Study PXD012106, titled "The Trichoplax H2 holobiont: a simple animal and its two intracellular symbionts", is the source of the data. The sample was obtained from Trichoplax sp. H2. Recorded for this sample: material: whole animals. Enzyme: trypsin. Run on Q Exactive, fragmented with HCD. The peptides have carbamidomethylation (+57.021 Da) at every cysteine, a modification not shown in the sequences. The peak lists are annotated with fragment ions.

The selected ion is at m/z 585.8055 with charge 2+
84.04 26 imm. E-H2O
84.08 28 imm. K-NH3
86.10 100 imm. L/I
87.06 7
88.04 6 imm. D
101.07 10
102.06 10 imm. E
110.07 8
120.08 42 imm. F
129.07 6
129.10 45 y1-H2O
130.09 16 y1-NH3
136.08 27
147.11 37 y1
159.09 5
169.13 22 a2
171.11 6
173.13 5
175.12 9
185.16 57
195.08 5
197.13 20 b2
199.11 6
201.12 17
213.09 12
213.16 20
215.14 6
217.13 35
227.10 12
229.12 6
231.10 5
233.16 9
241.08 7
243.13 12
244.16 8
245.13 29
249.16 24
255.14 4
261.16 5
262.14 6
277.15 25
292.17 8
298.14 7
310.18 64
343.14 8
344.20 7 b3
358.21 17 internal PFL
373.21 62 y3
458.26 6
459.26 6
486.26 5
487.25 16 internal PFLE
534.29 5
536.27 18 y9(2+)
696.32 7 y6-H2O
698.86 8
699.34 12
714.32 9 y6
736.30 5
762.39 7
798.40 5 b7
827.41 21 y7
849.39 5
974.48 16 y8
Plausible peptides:
* VPFLEPDPEK: 99%
Formula: C55H83N11O17
Theoretical neutral mass: 1169.5968 Da
Error: -0.3 ppm
Bond coverage: 6 of 9
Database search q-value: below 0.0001
Source protein: glutathione transferase (TRIADDRAFT_63816, B3RU75)
Measured neutral mass: 1169.596 Da
Stretches of unproven order: E5-D7, P8-E9